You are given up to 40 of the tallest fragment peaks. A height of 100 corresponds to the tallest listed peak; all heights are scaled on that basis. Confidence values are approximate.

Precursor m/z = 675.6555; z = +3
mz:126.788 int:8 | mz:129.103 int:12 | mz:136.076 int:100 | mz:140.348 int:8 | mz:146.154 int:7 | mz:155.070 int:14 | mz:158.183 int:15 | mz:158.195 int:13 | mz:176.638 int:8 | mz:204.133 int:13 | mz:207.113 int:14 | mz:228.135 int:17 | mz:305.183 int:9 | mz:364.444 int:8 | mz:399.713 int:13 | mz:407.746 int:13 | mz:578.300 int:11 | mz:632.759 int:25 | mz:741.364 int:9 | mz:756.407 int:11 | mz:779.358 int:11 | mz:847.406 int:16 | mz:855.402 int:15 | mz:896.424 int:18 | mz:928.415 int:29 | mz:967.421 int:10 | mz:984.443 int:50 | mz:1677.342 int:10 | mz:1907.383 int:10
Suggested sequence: QLHWAEYIENYC[Carbamidomethyl]LGTK (90%)
Modified residues: carbamidomethylation on C12
Formula: C92H133N23O27S
Monoisotopic mass: 2023.9462 Da
Bond coverage: 6 of 15
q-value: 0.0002
From protein: Fatty acyl-CoA reductase 1 (FAR1, Q8WVX9)
Observed mass: 2023.945 Da
Peak labels:
y(1)-H2O	129.103
immonium Y	136.076
y(3)	305.183
y(5)	578.300
y(6)	741.364
y(7)	855.402
b(7)	928.415
y(8)-NH3	967.421
y(8)	984.443

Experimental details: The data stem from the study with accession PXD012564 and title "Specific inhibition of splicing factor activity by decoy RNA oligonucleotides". Sampled organism(s): Homo sapiens. Recorded for this sample: strain: HEK293; material: nuclear extract; extract: biotinylated RNA oligonucleotide pull-down. Protease for the digest: trypsin. Mass spectrometer: Q Exactive. These are deconvoluted peaks, so an ion of higher charge, the precursor included, can appear at its 1+ m/z.